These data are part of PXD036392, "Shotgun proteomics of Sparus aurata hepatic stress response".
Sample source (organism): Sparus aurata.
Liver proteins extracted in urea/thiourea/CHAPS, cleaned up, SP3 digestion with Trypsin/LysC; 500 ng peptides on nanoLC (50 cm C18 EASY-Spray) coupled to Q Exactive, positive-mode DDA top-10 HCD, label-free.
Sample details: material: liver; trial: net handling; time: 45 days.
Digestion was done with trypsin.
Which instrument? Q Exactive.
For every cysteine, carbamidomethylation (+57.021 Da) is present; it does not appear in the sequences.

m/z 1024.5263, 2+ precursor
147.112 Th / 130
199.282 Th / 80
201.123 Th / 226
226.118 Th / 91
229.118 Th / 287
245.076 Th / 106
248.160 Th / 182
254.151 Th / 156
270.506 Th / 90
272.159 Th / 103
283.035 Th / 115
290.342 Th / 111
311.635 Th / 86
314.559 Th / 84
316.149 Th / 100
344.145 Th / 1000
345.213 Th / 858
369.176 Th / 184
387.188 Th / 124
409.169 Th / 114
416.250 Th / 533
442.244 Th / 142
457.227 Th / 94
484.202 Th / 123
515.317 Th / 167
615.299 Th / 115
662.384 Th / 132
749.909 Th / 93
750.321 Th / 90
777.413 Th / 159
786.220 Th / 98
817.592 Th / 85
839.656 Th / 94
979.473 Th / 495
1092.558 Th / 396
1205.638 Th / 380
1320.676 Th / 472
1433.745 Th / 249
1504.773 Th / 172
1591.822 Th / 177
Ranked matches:
1. VEDLSALDLLSDDFVAPTK 99%
Formula: C91H146N20O33; Monoisotopic mass: 2047.0361 Da; Error: +0.9 ppm; Intensity explained: 80%; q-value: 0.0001; Source protein: Calpastatin (cast, A0A671UB59); Observed mass: 2047.038 Da
Assigned peaks: y1 at 147.112; a2 at 201.123; b2 at 229.118; int. ED at 245.076; y2 at 248.160; int. LSA-H2O at 254.151; int. LSA at 272.159; a3 at 316.149; b3 at 344.145; y3 at 345.213; int. DLSA at 387.188; y4 at 416.250; b4 at 457.227; y5 at 515.317; b6 at 615.299; y6 at 662.384; y7 at 777.413; y9 at 979.473; y10 at 1092.558; y11 at 1205.638; y12 at 1320.676; y13 at 1433.745; y14 at 1504.773; y15 at 1591.822